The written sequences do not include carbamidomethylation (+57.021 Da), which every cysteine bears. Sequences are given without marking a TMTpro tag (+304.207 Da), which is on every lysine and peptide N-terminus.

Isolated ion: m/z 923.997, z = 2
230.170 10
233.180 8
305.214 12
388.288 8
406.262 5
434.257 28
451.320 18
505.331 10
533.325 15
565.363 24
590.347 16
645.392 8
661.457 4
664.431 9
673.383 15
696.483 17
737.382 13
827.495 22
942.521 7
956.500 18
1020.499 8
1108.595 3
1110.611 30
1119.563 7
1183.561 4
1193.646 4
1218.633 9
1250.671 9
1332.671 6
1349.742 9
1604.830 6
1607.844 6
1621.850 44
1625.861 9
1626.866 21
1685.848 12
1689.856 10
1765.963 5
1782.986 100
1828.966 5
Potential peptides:
* EVGM(ox)PADYVNK (99%)
PTMs: oxidation on M4 | Backbone bonds with an ion: 9 of 10 | Protein match: Cullin-5 (CUL5, A0A9F5J352) | Protein positions: 492-502 | Organism: Python bivittatus | Precursor neutral mass: 1845.979 Da | Stretches of unproven order: P5-A6
Marked peaks:
  451.320 y1
  565.363 y2
  664.431 y3
  827.495 y4
  942.521 y5
  1110.611 y7
  434.257 b1
  533.325 b2
  590.347 b3
  737.382 b4
  1020.499 b7
  1183.561 b8
  1193.646 y8-64
  1250.671 y9-64
  1349.742 y10-64
  673.383 b4-64
  956.500 b7-64
  1119.563 b8-64
  1218.633 b9-64
  1332.671 b10-64
  406.262 a1
  505.331 a2
  305.214 cleaved tag

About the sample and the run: The sample derives from Python bivittatus. Conditions of this sample: material: heart ventricle tissue; mixed: pooled feeding timepoints (TMT multiplex). Enzymatic digestion was performed using trypsin. Acquired on Q Exactive HF-X. Charge deconvolution was applied to those fragments whose charge was readable.